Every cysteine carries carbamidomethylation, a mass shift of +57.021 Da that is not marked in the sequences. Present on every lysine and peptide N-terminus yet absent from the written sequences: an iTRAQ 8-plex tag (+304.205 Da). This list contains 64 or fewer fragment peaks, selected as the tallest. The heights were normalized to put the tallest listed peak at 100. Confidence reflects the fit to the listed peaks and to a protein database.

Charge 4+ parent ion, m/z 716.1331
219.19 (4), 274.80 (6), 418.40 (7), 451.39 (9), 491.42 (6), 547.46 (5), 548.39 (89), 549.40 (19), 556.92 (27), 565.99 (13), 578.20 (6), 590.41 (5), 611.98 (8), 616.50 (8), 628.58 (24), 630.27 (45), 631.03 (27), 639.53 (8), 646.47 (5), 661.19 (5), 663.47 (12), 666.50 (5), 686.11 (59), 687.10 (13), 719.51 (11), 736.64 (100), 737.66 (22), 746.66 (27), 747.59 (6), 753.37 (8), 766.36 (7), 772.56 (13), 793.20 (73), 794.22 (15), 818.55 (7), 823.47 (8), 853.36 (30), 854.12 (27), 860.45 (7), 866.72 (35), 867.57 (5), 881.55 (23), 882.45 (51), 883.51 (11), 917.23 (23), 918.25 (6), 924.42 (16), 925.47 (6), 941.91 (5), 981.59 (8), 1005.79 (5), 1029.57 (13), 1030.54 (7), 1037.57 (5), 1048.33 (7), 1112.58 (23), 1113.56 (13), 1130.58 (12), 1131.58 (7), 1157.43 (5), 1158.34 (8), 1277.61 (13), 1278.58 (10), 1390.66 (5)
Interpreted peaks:
y1 +K 451.39
y2 +P 548.39
y2^2+ 274.80
y3 +D 663.47
y5^2+ +CK 628.58
y6^2+ +D 686.11
y7^2+ +T 736.64
y8^2+ +I 793.20
y9^2+ +F 866.72
y9^3+ 578.20
y10^2+ +T 917.23
y10^3+ 611.98
b1 +I 418.40
b3 +GD 590.41
b4 +E 719.51
b5 +Y 882.45
b6 +F 1029.57
b7 +T 1130.58
b7^2+ 565.99
b8 +F 1277.61
b8^2+ 639.53
b9 +I 1390.66
b10^2+ +T 746.66
y3-NH3 646.47
y11-H2O^2+ 981.59
b7-H2O 1112.58
b8-H2O^2+ 630.27
y2 M+1 549.40
b5 M+1 883.51
b6 M+1 1030.54
b7-H2O M+1 1113.56
b7 M+1 1131.58
b8 M+1 1278.58
Candidate sequences:
1. IGDEYFTFITDCKDPK (confidence 99%)
Calculated monoisotopic mass: 2860.5085 Da
Mass error: -1.8 ppm
Bonds covered: 13 of 15
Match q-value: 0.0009
Neutral mass: 2860.503 Da
Order taken from the database: G2-D3, C12-K13

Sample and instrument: The sample was obtained from Rattus rattus. Experimental condition: material: INS-1E insulinoma cells; strain: INS-1E. Digest: trypsin. The spectra come from LTQ Orbitrap Velos, and fragmentation was by CID. Low-resolution MS/MS; allow 0.5 m/z on fragment masses.